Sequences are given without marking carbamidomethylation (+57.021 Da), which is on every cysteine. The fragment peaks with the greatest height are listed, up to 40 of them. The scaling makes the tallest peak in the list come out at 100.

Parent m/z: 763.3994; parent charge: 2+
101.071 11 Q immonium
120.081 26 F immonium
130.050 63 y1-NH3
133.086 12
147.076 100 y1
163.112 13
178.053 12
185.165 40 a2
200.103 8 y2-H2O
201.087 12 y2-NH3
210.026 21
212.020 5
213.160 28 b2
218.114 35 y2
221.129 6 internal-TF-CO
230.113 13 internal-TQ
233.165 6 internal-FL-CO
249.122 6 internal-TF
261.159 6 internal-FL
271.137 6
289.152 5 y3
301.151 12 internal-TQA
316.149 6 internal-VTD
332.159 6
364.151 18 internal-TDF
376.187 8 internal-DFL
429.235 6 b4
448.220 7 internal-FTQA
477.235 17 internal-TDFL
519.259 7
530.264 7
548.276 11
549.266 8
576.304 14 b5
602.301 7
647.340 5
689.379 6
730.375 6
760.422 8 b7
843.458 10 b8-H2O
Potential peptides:
1. IVTDFLATFTQAAQ, 99%
Molecular formula: C70H108N16O22
Calculated monoisotopic mass: 1524.7824 Da
Explained intensity: 78%
Backbone bonds with an ion: 7 of 13
Order taken from the database: I1-V2, T3-D4, L6-A7, T8-Q11

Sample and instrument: Digested with trypsin. Setup: Q Exactive, HCD.